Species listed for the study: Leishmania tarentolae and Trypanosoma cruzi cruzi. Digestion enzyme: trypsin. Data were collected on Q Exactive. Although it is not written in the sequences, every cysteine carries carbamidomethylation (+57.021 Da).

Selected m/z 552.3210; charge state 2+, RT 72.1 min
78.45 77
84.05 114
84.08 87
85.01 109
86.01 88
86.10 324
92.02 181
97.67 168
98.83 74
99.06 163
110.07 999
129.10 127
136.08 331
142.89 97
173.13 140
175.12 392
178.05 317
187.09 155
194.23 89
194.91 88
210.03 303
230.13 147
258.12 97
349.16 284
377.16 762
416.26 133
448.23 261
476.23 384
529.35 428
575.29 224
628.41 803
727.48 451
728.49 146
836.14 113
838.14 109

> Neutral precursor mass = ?
By the relation M = (m/z − 1.00728) × 2, M is 1102.627 Da.

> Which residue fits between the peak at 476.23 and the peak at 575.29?
The residue matching the gap of 99.06 is valine (V), residue mass 99.07.

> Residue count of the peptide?
Residue count: 9.

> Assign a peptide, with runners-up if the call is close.
[Gln->pyro-Glu]-QQHVVLLQR
Assignment confidence: near certain, 99%

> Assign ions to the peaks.
mz,ion
84.05,a1
86.10,imm. L/I
110.07,imm. H
175.12,y1
349.16,a3
377.16,b3
416.26,y3
448.23,a4
476.23,b4
529.35,y4
575.29,b5
628.41,y5
727.48,y6

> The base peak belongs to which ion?
The ion imm. H gives the peak at m/z 110.07; it corresponds to the immonium ion of histidine.

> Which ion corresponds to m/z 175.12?
m/z 175.12 is due to y1, that is, the last residue (R), charge 1+.

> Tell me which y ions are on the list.
y1, y3, y4, y5 and y6.